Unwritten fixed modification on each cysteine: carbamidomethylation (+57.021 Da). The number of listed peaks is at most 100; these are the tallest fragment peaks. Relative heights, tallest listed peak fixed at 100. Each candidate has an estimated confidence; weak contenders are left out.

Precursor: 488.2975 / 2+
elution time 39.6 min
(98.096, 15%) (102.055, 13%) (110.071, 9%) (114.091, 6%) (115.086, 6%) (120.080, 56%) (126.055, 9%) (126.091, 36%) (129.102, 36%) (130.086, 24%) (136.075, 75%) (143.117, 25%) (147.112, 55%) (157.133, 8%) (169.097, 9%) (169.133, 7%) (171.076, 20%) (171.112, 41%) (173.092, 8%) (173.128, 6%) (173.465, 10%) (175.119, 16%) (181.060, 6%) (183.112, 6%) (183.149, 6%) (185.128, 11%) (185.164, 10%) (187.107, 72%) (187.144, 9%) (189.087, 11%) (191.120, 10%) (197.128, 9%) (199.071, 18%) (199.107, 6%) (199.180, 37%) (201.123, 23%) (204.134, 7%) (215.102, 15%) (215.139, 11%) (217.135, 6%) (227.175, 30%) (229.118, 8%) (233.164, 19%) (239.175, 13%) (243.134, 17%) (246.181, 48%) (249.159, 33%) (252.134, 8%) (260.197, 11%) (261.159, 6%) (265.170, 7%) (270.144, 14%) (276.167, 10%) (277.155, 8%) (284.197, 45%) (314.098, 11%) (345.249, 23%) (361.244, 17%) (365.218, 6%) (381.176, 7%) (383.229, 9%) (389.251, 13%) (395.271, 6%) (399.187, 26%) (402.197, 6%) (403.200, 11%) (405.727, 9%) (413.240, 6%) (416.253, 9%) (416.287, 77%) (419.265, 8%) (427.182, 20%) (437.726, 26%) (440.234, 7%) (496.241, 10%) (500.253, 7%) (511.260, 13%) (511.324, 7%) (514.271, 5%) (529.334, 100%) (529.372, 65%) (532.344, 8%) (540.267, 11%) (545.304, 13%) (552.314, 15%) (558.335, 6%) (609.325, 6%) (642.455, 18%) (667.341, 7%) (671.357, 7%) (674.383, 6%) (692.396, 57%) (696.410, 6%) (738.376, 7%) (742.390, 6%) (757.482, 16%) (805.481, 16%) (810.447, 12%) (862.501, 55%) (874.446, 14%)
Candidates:
- LGLYPATLK - 0.99
Mods: none | Mass error: +0.4 ppm | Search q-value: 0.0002 | Neutral mass: 974.580 Da | Order not fixed by the main ion series: P5-A6
Interpreted peaks:
y1-H2O 129.102
y1-NH3 130.086
Imm-Y 136.075
a2 143.117
y1 147.112
b2 171.112
PAT-H2O internal 252.134
y2 260.197
y5²⁺ 265.170
PAT internal 270.144
b3 284.197
y3 361.244
PATL internal 383.229
y5-H2O 511.324
y5 529.334
y6-H2O 674.383
y6 692.396
y7 805.481
y8 862.501
Probable second peptide in the scan: ESDLLAVVK (2+), giving y2 246.181, y3 345.249, y4 416.287, y5 529.372, y6 642.455, y7 757.482

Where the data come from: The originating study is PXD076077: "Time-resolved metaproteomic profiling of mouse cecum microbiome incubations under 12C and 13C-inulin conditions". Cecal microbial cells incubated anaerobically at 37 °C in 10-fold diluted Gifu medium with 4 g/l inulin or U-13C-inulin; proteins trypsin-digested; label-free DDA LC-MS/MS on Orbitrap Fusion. Protein cleavage by trypsin. Fragmentation: HCD; instrument: Orbitrap Fusion.